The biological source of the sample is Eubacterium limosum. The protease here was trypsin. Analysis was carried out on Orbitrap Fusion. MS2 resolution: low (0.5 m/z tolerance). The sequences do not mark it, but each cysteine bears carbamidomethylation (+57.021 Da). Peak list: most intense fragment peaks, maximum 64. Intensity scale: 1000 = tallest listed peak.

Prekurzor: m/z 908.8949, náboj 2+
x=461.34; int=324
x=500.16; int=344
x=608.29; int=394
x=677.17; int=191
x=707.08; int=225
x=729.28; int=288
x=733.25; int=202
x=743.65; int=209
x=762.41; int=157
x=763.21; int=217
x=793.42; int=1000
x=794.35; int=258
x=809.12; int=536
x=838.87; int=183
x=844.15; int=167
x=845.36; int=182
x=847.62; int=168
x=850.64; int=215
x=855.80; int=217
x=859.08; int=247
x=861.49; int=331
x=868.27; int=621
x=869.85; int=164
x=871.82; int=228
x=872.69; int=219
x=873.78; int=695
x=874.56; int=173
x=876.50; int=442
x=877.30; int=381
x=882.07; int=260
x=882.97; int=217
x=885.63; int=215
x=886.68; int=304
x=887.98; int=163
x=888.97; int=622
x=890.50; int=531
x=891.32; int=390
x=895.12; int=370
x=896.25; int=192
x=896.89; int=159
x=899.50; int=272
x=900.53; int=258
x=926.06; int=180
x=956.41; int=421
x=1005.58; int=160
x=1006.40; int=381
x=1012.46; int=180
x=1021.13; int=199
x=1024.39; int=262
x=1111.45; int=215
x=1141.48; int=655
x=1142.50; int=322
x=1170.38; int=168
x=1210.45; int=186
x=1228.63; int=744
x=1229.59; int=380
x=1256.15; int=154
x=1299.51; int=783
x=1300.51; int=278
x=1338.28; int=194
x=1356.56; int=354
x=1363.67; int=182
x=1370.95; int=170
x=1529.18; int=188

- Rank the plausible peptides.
  EAMDAASGQYGQFDGAAK
Posterior probability: 99%

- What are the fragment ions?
  461.34 (y5), 608.29 (y6), 793.42 (y8), 956.41 (y9), 1141.48 (y11), 1228.63 (y12), 1299.51 (y13), 743.65 (y15^2), 809.12 (y16^2), 733.25 (b8), 861.49 (b9), 1024.39 (b10), 1356.56 (b13), 500.16 (b5-H2O), 1006.40 (b10-H2O), 794.35 (y8 M+1), 1142.50 (y11 M+1), 1229.59 (y12 M+1), 1300.51 (y13 M+1)

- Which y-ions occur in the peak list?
  y5, y6, y8, y9, y11, y12, y13, y15 and y16.

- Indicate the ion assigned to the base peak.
  It is y8 at m/z 793.42: the last 8 residues (GQFDGAAK), charge 1+.